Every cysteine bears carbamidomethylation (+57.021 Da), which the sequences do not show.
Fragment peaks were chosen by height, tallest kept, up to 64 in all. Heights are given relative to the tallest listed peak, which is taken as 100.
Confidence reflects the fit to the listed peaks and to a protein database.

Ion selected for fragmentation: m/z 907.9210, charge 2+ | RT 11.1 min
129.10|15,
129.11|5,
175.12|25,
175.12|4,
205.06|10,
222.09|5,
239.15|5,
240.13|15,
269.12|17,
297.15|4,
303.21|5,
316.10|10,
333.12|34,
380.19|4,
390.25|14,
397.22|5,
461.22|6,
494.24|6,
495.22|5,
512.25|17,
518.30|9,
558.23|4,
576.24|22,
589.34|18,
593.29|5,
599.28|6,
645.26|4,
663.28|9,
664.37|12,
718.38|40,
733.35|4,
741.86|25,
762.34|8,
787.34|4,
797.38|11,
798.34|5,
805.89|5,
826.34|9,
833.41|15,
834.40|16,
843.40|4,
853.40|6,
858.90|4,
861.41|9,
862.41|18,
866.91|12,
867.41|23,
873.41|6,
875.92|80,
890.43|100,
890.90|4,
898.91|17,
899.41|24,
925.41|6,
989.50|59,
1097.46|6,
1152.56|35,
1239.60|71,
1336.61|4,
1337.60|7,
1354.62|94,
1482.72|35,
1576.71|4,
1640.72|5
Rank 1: M[+15.9949]GQKDSYVGDEAQSKR
Estimated confidence: 99%
Other contenders: none found
Calculated mass: 1813.8265 Da | Precursor error: +0.5 ppm | Bonds covered: 15 of 15 | Order taken from the database: none
Matched peaks:
175.12 y1
303.21 y2
390.25 y3
518.30 y4
589.34 y5
718.38 y6
833.41 y7
890.43 y8
989.50 y9
1152.56 y10
1239.60 y11
1354.62 y12
1482.72 y13
741.86 y13++
805.89 y14++
834.40 y15++
205.06 b2
333.12 b3
461.22 b4
576.24 b5
663.28 b6
826.34 b7
925.41 b8
1097.46 b10
1640.72 b15
873.41 y8-NH3
1336.61 y12-H2O
1337.60 y12-NH3
733.35 y13-NH3++
797.38 y14-NH3++
269.12 b3-CH4SO
316.10 b3-NH3
397.22 b4-CH4SO
512.25 b5-CH4SO
558.23 b5-H2O
599.28 b6-CH4SO
645.26 b6-H2O
762.34 b7-CH4SO
861.41 b8-CH4SO
1576.71 b15-CH4SO
875.92 prec-CH4SO++
898.91 prec-H2O++
899.41 prec-NH3++

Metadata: The sample was obtained from Homo sapiens. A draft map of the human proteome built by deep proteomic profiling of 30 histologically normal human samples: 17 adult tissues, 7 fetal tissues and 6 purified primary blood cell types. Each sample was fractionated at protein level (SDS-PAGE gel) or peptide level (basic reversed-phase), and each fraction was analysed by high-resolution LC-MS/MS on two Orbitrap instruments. Sample details: clinical group: histologically normal; time: adult; material: natural killer cells; extract: basic reversed-phase peptide fractionation; method: basic reversed-phase fractionation, LTQ Orbitrap Elite; fraction: 03. Fragmentation: HCD.